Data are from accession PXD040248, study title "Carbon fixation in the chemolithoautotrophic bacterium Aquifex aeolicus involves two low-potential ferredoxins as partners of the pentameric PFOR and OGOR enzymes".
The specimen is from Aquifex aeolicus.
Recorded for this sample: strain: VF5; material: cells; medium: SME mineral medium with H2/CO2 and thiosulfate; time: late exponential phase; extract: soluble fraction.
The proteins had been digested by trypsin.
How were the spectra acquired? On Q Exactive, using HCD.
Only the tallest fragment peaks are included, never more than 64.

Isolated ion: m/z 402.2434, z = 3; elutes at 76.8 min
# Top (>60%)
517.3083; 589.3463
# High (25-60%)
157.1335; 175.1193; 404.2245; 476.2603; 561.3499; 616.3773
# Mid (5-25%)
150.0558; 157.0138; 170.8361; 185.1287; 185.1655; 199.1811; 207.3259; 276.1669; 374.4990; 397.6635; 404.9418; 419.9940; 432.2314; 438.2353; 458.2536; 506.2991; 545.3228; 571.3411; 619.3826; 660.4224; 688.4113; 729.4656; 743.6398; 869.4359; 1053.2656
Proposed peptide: RAFTLVLQTR [99%]
Modifications: none
Mass error: -0.3 ppm
Backbone bonds with an ion: 6 of 9
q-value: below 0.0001
Protein: Probable glycine dehydrogenase (decarboxylating) subunit 1 (gcvPA, O67193)
Precursor neutral mass: 1203.708 Da
Order not shown by the fragments: R1-T4
Peak identities:
* 175.1193 = y1 +R
* 276.1669 = y2 +T
* 404.2245 = y3 +Q
* 517.3083 = y4 +L
* 616.3773 = y5 +V
* 729.4656 = y6 +L
* 476.2603 = b4
* 589.3463 = b5 +L
* 688.4113 = b6 +V
* 458.2536 = b4-H2O
* 571.3411 = b5-H2O
* 561.3499 = a5
* 660.4224 = a6